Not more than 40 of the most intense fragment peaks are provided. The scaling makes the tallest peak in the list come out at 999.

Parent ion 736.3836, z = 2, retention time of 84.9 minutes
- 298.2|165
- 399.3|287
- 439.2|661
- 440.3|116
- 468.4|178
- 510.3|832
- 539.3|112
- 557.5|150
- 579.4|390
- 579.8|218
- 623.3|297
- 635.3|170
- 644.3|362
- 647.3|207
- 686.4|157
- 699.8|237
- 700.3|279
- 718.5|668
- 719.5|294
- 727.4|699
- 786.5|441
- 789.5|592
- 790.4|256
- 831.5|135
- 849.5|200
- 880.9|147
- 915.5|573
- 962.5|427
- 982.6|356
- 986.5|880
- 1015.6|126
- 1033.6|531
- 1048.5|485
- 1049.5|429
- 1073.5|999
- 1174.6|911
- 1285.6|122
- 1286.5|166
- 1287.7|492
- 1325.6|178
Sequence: IALTSAEYLAYEK
Match confidence: 0.99
Mods: none
Calculated mass: 1470.7606 Da
Error: -5.4 ppm
Share of listed intensity explained: 66%
Bonds covered: 10 of 12
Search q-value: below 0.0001
Protein: Vacuolar proton pump subunit B (AB1Y20_020079, A0AB34JWJ6)
Position in protein: 254-266
Species: Prymnesium parvum
Measured neutral mass: 1470.753 Da
Order not shown by the fragments: I1-A2, Y11-E12
Fragment assignments: 298.2 b3, 399.3 b4, 439.2 y3, 440.3 y3 13C, 468.4 b5-18, 510.3 y4, 539.3 b6-18, 557.5 b6, 623.3 y5, 644.3 y11^2+, 686.4 b7, 727.4 precursor-18^2+, 786.5 y6, 831.5 b8-18, 849.5 b8, 915.5 y7, 962.5 b9, 986.5 y8, 1015.6 b10-18, 1033.6 b10, 1073.5 y9, 1174.6 y10, 1287.7 y11, 1325.6 b12

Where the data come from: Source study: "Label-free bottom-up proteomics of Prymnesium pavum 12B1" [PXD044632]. Material from Prymnesium parvum was analysed. Experimental condition: strain: 12B1; material: lyophilized cell pellet; extract: tryptic peptides (urea/SDS lysate). The digest was prepared with trypsin. These are CID spectra acquired on Orbitrap Fusion. Fragments were measured at unit resolution, so match them within 0.5 m/z.